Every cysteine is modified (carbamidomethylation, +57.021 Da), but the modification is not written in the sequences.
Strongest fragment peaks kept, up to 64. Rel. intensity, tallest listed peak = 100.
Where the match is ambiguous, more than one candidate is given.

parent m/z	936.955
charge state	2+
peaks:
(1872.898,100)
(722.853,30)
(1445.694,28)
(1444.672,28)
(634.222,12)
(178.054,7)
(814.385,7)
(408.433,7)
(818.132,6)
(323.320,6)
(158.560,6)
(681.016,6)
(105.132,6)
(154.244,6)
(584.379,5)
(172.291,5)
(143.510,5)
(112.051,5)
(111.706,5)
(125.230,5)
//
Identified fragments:
  1872.90 parent
  722.85 y12^2+
  1444.67 y12
  814.39 y7
Candidate peptides: {"AQQTPLYEQHTLCGAR": "60%"}

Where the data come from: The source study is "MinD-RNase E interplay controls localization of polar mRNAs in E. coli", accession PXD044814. Material from Escherichia coli was analysed. Recorded for this sample: strain: chi1488 (minicell-producing); material: minicells (cell poles); extract: anti-GFP pull-down of MS2-GFP-bound RNA, on-bead tryptic digest. Proteins were proteolysed with trypsin. MS/MS acquired on Q Exactive Plus. These are deconvoluted peaks, so an ion of higher charge, the precursor included, can appear at its 1+ m/z.